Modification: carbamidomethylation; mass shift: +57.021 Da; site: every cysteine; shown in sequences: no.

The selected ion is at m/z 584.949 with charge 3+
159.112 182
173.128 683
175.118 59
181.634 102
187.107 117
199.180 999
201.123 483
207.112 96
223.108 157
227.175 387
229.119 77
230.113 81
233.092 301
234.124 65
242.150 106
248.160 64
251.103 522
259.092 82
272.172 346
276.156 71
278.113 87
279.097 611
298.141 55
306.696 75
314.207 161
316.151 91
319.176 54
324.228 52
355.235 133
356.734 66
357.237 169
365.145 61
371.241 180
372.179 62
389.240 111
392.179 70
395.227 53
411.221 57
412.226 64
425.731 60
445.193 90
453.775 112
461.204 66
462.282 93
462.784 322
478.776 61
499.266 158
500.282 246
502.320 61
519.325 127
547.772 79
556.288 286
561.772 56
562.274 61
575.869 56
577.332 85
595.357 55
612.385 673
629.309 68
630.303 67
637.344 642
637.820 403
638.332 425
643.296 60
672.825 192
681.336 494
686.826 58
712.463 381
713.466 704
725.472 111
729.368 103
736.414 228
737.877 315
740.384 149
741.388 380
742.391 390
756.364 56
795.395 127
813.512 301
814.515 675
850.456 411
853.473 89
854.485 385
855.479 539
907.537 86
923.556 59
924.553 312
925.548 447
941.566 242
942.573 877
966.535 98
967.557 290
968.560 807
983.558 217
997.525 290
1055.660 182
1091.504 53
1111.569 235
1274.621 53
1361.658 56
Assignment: YDLSYNFNVHEVPR
Match probability: 99%
Next best: none in contention
Modifications: none
Formula: C80H113N21O24
Intensity explained: 30%
Backbone bonds with an ion: 13 of 13
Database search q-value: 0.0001
From protein: Nucleoporin POM152 (POM152, P39685)
Protein positions: 505-518
Species: Saccharomyces cerevisiae
Measured neutral mass: 1751.825 Da
Fragment assignments:
- y5, 637.344
- b2, 279.097
- a2, 251.103
- y11++, 681.336
- y7, 850.456
- y10++, 637.820
- y2, 272.172
- y12++, 737.877
- y8, 997.525
- y9++, 556.288
- y4, 500.282
- y9, 1111.569
- y6, 736.414
- y11-NH3++, 672.825
- y3, 371.241
- y8++, 499.266
- y13++, 795.395
- y12-NH3++, 729.368
- internal-DLS, 316.151
- y9-NH3++, 547.772
- b3, 392.179
- y10-NH3++, 629.309
- b4-H2O, 461.204
- internal-SYN, 365.145
- y7++, 425.731
- y1, 175.118
- y11, 1361.658
- internal-DLS-H2O, 298.141
- y5++, 319.176
- y10, 1274.621

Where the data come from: Species: Saccharomyces cerevisiae. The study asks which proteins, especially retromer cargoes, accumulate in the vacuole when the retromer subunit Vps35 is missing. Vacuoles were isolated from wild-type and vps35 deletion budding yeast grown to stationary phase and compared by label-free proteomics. Sample details: strain: BY4741; material: isolated vacuoles; genotype: vps35 deletion; time: stationary phase. Proteins were digested with trypsin. Acquired on Orbitrap Eclipse with HCD.